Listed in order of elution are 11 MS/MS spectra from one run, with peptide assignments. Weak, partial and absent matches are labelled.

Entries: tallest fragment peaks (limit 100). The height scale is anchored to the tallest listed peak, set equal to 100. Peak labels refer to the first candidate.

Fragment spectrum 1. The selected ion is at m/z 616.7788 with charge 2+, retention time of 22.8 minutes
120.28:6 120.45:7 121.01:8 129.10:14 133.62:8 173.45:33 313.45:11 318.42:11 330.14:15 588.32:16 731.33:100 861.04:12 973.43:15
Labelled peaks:
mz,ion
731.33,y7
973.43,y10 +GGQ
330.14,internal SGGQ
Proposed sequence: ATSGGQPGESADR [0.60] / something else [0.40]

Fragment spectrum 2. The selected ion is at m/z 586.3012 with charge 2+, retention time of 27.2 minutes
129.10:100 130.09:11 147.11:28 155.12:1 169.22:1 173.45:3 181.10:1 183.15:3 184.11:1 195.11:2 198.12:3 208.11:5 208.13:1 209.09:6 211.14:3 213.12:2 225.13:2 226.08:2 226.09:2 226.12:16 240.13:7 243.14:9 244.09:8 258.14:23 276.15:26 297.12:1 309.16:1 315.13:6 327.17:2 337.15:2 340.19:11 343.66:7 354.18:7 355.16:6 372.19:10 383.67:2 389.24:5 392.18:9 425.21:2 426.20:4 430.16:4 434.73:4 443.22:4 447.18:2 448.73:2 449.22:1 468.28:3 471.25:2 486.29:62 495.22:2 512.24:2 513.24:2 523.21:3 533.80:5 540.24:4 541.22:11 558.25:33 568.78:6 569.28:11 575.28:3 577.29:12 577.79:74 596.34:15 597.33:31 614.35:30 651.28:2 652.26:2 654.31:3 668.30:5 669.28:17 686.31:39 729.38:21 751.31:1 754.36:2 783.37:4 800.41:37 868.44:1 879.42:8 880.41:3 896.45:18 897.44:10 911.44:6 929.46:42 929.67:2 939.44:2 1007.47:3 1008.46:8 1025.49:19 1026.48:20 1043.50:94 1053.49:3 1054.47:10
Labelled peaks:
mz,ion
147.11,y1 +K
276.15,y2 +E
389.24,y3 +L
486.29,y4 +P
614.35,y5 +Q
729.38,y6 +D
800.41,y7 +A
929.46,y8 +E
1043.50,y9 +N
243.14,b2 +KN
372.19,b3 +E
443.22,b4 +A
558.25,b5 +D
686.31,b6 +Q
343.66,b6++
783.37,b7 +P
392.18,b7++
896.45,b8 +L
448.73,b8++
1025.49,b9 +E
129.10,y1-H2O
130.09,y1-NH3
258.14,y2-H2O
468.28,y4-H2O
596.34,y5-H2O
597.33,y5-NH3
911.44,y8-H2O
225.13,b2-H2O
226.12,b2-NH3
354.18,b3-H2O
355.16,b3-NH3
425.21,b4-H2O
426.20,b4-NH3
540.24,b5-H2O
541.22,b5-NH3
668.30,b6-H2O
669.28,b6-NH3
383.67,b7-NH3++
879.42,b8-NH3
1007.47,b9-H2O
1008.46,b9-NH3
577.29,precursor-H2O++
577.79,precursor-NH3++
183.15,internal PL-CO
211.14,internal PL
226.08,internal NE-H2O
244.09,internal NE
297.12,internal NEA-H2O
315.13,internal NEA
340.19,internal PLE
430.16,internal NEAD
1026.48,b9 13C
Proposed sequence: KNEADQPLEK [0.99]

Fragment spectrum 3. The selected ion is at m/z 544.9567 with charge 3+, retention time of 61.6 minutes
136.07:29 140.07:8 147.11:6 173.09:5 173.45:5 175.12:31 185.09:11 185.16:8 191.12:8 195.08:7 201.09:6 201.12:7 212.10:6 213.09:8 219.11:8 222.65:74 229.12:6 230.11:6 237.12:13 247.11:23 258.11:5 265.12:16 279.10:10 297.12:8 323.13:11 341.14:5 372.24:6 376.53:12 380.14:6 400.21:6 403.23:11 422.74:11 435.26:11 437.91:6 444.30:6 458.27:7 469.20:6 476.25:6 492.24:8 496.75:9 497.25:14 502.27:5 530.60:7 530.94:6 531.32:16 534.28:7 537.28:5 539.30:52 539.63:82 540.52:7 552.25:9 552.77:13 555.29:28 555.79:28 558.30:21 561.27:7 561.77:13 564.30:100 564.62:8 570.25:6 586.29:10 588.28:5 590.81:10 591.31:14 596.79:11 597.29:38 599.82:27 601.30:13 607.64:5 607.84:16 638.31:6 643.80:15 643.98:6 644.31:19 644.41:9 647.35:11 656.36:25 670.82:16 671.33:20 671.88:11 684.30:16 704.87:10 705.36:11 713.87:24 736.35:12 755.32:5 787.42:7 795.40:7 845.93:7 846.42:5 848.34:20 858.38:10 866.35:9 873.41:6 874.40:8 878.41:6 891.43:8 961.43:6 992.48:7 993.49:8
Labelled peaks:
mz,ion
175.12,y1 +R
403.23,y3 +VE
531.32,y4 +K
644.41,y5 +I
372.24,y6++ +V
458.27,y8++ +GD
502.27,b4
656.36,b12-H2O++
247.11,a2
136.07,immonium Y
Proposed sequence: [Gln->pyro-Glu]-QYKVSEGDVIKVER [0.90]

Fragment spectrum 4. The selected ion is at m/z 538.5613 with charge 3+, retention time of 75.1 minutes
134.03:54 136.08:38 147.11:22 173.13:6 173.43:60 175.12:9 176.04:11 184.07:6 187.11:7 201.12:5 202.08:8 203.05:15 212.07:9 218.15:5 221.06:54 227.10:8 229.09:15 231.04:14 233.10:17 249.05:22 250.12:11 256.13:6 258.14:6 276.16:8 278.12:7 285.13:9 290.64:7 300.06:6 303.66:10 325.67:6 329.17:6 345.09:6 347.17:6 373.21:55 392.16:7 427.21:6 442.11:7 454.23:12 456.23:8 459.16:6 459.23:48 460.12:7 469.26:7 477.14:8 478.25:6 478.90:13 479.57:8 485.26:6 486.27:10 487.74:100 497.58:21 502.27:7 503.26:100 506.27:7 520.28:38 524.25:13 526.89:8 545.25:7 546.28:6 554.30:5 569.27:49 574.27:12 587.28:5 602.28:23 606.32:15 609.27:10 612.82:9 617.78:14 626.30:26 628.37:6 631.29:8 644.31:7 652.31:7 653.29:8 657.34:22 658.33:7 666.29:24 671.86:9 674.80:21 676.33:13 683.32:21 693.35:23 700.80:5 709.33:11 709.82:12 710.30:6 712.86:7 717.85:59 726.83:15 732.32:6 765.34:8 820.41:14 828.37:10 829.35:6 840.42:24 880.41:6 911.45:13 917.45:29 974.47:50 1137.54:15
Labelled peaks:
mz,ion
147.11,y1 +K
276.16,y2 +E
373.21,y3 +P
187.11,y3++
520.28,y4 +F
657.34,y5 +H
329.17,y5++
820.41,y6 +Y
917.45,y7 +P
459.23,y7++
974.47,y8 +G
487.74,y8++
1137.54,y9 +Y
569.27,y9++
626.30,y10++ +N
683.32,y11++ +N
726.83,y12++ +S
249.05,b2 +C[+58.0055]S
477.14,b4 +NN
258.14,y2-H2O
502.27,y4-H2O
503.26,y4-NH3
617.78,y10-NH3++
674.80,y11-NH3++
231.04,b2-H2O
345.09,b3-H2O
460.12,b4-NH3
134.03,a1
221.06,a2
184.07,internal SN-H2O
202.08,internal SN
227.10,internal PE
229.09,internal NN
250.12,internal NY-CO
278.12,internal NY
285.13,internal HF
392.16,internal NNY
545.25,internal PYHF
136.08,immonium Y
Proposed sequence: C[+58.0055]SNNYGPYHFPEK [0.90]

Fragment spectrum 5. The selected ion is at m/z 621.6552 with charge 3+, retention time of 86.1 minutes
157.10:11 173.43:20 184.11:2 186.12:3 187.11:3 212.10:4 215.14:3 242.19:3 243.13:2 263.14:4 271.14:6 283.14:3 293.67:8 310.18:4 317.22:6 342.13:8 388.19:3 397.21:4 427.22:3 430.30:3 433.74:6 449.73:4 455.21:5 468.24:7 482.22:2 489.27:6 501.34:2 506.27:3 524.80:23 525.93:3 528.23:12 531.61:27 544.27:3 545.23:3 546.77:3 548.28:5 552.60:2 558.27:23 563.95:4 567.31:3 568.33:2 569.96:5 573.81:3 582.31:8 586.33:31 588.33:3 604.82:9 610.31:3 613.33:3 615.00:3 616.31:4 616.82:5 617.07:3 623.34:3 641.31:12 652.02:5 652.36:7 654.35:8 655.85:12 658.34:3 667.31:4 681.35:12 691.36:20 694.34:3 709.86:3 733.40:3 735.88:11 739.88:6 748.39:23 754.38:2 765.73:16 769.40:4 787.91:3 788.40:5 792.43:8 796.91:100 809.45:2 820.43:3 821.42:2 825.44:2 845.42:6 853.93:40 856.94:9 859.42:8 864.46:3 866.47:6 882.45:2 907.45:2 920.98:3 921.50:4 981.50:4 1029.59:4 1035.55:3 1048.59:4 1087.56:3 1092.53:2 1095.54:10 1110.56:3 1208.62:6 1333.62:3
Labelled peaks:
mz,ion
317.22,y3 +GIK
430.30,y4 +L
501.34,y5 +A
1048.59,y10
524.80,y10++
582.31,y11++ +D
655.85,y12++ +F
691.36,y13++ +A
748.39,y14++ +N
796.91,y15++ +P
531.61,y15+++
853.93,y16++ +N
157.10,b2 +GV
271.14,b3 +N
242.19,y2-H2O
739.88,y14-NH3++
787.91,y15-H2O++
788.40,y15-NH3++
845.42,y16-NH3++
283.14,internal PNA
545.23,internal PNAFD
Proposed sequence: GVNPNAFDGRGNYALGIK [0.99]

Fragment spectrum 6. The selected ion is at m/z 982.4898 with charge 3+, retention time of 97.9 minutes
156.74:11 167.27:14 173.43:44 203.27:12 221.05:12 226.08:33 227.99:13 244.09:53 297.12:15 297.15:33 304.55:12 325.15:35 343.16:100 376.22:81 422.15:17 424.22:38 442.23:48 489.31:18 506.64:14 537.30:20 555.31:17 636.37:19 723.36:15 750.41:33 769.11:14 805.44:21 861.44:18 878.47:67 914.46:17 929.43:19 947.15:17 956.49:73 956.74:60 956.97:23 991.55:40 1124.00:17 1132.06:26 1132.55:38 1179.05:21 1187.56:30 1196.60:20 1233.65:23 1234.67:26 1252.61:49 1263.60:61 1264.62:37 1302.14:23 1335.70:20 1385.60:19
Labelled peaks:
mz,ion
376.22,y3 +TQK
489.31,y4 +I
636.37,y5 +F
750.41,y6 +N
878.47,y7 +Q
991.55,y8 +I
1233.65,y10 +NQ
1132.06,y20++
1252.61,y22++ +IQ
1302.14,y23++ +V
244.09,b2 +EN
343.16,b3 +V
442.23,b4 +V
555.31,b5 +I
861.44,y7-NH3
723.36,y12-NH3++
1187.56,y21-NH3++
226.08,b2-H2O
325.15,b3-H2O
424.22,b4-H2O
537.30,b5-H2O
Proposed sequence: ENVVIQDGKGDQAEQTNQIQNFITQK [0.90]

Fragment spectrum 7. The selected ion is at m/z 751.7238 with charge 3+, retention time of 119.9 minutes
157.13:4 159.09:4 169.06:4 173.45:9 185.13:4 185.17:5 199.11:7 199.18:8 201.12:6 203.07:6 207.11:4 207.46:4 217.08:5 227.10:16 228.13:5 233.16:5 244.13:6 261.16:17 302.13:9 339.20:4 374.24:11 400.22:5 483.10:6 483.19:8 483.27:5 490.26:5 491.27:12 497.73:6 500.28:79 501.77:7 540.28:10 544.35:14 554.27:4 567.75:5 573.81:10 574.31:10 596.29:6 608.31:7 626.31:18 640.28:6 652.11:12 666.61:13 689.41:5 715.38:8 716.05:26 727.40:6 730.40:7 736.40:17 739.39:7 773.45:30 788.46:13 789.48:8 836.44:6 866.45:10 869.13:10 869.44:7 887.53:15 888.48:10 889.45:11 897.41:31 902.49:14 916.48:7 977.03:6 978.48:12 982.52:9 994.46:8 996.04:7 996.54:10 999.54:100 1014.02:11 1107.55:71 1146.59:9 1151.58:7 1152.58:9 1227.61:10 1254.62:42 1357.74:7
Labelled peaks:
mz,ion
261.16,y2 +NK
374.24,y3 +I
544.35,y5 +GI
773.45,y7 +TQ
902.49,y8 +E
999.54,y9 +P
500.28,y9++
573.81,y10++ +F
203.07,b2 +SD
302.13,b3 +V
736.40,b7
897.41,b8 +C[+58.0055]
994.46,b9 +P
497.73,b9++
1107.55,b10 +L
554.27,b10++
1254.62,b11 +F
244.13,y2-NH3
982.52,y9-NH3
491.27,y9-H2O++
157.13,internal IA-CO
185.13,internal IA
199.11,internal PE-CO
227.10,internal PE
228.13,internal IN
400.22,internal TQGI
626.31,internal PETQGI
574.31,y10++ 13C
Proposed sequence: SDVIALHC[+58.0055]PLFPETQGIINK [0.90]

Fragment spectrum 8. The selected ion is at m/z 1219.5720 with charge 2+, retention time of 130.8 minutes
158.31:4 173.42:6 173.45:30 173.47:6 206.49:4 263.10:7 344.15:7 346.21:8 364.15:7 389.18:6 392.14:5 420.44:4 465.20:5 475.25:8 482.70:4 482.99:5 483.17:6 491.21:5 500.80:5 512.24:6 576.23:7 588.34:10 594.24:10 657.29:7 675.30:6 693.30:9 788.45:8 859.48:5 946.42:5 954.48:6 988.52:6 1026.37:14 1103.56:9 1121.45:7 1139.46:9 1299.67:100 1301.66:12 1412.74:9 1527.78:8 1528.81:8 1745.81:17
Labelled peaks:
mz,ion
346.21,y4
475.25,y5 +E
588.34,y6 +L
788.45,y8 +SL
859.48,y9 +A
988.52,y10 +E
1103.56,y11 +D
1299.67,y13 +PV
1412.74,y14 +I
1527.78,y15 +D
1745.81,y17 +GC[+58.0055]
465.20,b4
594.24,b5 +E
693.30,b6 +V
1026.37,b9 +GC[+58.0055]D
1139.46,b10 +I
576.23,b5-H2O
675.30,b6-H2O
1121.45,b10-H2O
364.15,internal TFD
392.14,internal FDE
491.21,internal FDEV
Proposed sequence: TTFDEVGC[+58.0055]DIPVDEASLLEAGAK [0.90]

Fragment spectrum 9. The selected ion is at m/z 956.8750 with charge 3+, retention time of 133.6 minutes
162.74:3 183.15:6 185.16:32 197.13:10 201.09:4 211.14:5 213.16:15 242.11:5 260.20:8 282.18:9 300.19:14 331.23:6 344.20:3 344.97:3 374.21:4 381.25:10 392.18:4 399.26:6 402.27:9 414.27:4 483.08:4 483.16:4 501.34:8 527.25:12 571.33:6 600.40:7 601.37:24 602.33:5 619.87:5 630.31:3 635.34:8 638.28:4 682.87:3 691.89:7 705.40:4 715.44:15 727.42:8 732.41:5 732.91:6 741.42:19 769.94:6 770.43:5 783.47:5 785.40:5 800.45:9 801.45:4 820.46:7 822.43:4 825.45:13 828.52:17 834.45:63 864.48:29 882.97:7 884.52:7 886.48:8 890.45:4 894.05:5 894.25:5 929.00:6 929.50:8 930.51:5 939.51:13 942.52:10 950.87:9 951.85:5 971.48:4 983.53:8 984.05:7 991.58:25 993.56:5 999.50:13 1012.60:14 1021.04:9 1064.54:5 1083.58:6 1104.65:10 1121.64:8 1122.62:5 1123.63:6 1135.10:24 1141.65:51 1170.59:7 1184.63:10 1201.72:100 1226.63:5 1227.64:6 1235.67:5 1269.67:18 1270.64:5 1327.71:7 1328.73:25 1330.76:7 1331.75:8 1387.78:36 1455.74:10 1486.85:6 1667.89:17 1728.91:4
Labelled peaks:
mz,ion
260.20,y2 +LK
331.23,y3 +A
402.27,y4 +A
501.34,y5 +V
600.40,y6 +V
715.44,y7 +D
828.52,y8 +L
991.58,y9 +Y
1104.65,y10 +L
1201.72,y11 +P
601.37,y11++
1330.76,y12 +E
1387.78,y13 +G
1486.85,y14 +V
864.48,y17++ +PGS
929.00,y18++ +E
1121.64,y21++ +RTK
1235.67,y23++ +LD
1328.73,y25++ +SV
213.16,b2 +VI
300.19,b3 +S
399.26,b4 +V
783.47,b7 +LDR
884.52,b8 +T
1012.60,b9 +K
1141.65,b10 +E
571.33,b10++
619.87,b11++ +P
691.89,b13++ +GS
741.42,b14++ +V
769.94,b15++ +G
1667.89,b16 +E
834.45,b16++
882.97,b17++ +P
939.51,b18++ +L
1021.04,b19++ +Y
1135.10,b21++ +LD
1184.63,b22++ +V
984.05,y19-H2O++
282.18,b3-H2O
381.25,b4-H2O
1123.63,b10-H2O
732.41,b14-H2O++
732.91,b14-NH3++
825.45,b16-H2O++
930.51,b18-H2O++
185.16,a2
950.87,precursor-H2O+++
183.15,internal PL-CO
211.14,internal PL
242.11,internal PGS
374.21,internal PLY
392.18,internal YLD
527.25,internal PGSVGE
929.50,y18++ 13C
Proposed sequence: VISVLDRTKEPGSVGEPLYLDVVAALK [0.99]

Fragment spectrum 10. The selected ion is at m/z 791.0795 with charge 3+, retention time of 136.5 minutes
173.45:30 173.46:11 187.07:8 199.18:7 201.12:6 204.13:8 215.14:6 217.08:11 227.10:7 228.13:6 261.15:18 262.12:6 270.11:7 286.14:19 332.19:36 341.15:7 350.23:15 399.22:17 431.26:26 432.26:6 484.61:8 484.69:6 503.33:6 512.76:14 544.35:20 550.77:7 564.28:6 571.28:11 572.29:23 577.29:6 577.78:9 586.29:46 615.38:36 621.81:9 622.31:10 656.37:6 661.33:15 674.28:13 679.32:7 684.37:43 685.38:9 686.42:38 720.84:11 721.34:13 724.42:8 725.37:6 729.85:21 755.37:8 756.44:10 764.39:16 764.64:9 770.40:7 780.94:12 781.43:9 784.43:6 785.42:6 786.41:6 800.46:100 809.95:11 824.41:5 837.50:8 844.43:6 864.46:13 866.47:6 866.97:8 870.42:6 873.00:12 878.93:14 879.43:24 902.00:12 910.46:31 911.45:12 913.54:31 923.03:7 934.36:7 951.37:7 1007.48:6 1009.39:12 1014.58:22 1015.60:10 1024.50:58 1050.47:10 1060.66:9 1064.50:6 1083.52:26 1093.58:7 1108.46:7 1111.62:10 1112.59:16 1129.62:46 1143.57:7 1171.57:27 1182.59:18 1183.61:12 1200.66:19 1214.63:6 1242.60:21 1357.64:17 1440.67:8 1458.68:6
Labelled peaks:
mz,ion
204.13,y2 +GK
261.15,y3 +G
332.19,y4 +A
431.26,y5 +V
544.35,y6 +L
615.38,y7 +A
686.42,y8 +A
800.46,y9 +N
913.54,y10 +L
1014.58,y11 +T
1129.62,y12 +D
1200.66,y13 +A
844.43,y17++
187.07,b2 +AD
571.28,b5 +LDR
684.37,b6 +L
781.43,b7 +P
910.46,b8 +E
1024.50,b9 +N
512.76,b9++
1171.57,b10 +F
586.29,b10++
1242.60,b11 +A
621.81,b11++
1357.64,b12 +D
679.32,b12++
1458.68,b13 +T
729.85,b13++
878.93,b16++ +LNA
1111.62,y12-H2O
1112.59,y12-NH3
764.39,b7-NH3
1007.48,b9-NH3
577.29,b10-H2O++
577.78,b10-NH3++
1440.67,b13-H2O
720.84,b13-H2O++
721.34,b13-NH3++
870.42,b16-NH3++
656.37,a6
1143.57,a10
215.14,internal TL
217.08,internal DT
227.10,internal PE
228.13,internal LN
262.12,internal NF
341.15,internal PEN
674.28,internal PENFAD
622.31,b11++ 13C
879.43,b16++ 13C
Proposed sequence: ADLDRLPENFADTLNAALVAGGK [0.99]

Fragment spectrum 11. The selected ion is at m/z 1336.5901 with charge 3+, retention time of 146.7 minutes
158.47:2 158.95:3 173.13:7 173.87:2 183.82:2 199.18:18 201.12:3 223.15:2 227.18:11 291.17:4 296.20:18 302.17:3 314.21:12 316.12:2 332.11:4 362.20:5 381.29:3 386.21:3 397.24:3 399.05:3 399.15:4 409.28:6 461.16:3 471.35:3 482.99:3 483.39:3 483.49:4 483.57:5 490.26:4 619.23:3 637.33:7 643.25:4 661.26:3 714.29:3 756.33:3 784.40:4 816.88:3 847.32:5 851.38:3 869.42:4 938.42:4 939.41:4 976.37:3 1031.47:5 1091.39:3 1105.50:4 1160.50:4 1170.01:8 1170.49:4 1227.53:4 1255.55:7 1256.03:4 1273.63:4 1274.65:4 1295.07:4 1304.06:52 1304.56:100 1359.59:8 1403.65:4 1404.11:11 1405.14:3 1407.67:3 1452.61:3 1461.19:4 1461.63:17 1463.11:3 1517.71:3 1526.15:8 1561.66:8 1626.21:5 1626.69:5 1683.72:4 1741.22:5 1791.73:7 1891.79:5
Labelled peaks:
mz,ion
291.17,y3 +SGK
362.20,y4 +A
490.26,y5 +Q
637.33,y6 +F
784.40,y7 +F
938.42,y15++
1304.06,y21++
227.18,b2 +LI
314.21,b3 +S
1295.07,y21-H2O++
1452.61,y24-NH3++
296.20,b3-H2O
409.28,b4-H2O
869.42,b8-H2O
199.18,a2
302.17,internal SIT
332.11,internal TDD
399.15,internal PGDE
1304.56,y21++ 13C
Proposed sequence: LISITDDEAEDAQPGDEFWDEDQDRWFFFQASGK [0.90]

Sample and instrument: Anaerobic cultures treated 4 h with 50 µM urolithin M6 or DMSO; cells pelleted, PBS-washed, sonicated in Tris/NaCl lysis buffer with protease inhibitors; soluble proteins analysed by untargeted LC-MS/MS on an Orbitrap Fusion. The sample: material: cell lysate; treatment: vehicle (DMSO); time: 4 h. Digestion enzyme: trypsin. MS/MS acquired on Orbitrap Fusion.